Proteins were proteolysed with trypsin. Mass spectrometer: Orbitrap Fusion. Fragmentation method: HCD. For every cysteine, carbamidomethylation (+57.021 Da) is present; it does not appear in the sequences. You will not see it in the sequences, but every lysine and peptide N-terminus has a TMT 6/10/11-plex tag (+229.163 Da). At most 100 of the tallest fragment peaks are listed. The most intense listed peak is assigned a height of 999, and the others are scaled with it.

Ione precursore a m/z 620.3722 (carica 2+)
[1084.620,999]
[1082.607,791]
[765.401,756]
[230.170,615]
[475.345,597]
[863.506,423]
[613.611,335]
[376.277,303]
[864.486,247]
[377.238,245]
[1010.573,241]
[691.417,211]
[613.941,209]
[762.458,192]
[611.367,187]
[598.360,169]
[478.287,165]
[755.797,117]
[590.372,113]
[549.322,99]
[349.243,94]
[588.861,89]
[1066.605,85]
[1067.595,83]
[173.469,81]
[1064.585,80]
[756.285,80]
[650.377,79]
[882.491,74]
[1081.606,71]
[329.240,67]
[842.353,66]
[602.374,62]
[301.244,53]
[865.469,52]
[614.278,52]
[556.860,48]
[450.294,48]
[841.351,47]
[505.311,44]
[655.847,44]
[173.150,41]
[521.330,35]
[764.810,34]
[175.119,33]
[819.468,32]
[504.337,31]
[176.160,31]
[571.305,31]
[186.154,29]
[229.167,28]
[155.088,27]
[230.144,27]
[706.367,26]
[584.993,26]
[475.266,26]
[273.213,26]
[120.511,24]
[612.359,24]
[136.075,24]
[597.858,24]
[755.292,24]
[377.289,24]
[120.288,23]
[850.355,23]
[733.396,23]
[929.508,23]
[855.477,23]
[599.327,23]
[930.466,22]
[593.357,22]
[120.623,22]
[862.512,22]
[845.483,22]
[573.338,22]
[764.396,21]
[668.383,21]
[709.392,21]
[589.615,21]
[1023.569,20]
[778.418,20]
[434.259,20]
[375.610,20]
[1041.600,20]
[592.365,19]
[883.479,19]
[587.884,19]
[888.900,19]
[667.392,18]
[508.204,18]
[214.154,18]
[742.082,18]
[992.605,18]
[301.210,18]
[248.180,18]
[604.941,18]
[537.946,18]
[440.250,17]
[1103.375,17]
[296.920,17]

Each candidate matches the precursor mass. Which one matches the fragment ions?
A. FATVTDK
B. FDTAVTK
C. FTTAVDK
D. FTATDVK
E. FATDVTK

Answer: D, FTATDVK. Matched ions (b and y): 5 for A, 3 for B, 7 for C, 11 for D and 5 for E.

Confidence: 99%
Matched peaks:
tag ion	230.170
a(1)	349.243
y(1)	376.277
b(1)	377.238
a(2)	450.294
y(2)	475.345
b(2)	478.287
a(3)	521.330
b(3)	549.322
y(3)	590.372
precursor-H2O 2+	611.367
b(4)	650.377
y(4)	691.417
y(5)	762.458
b(5)	765.401
y(6)	863.506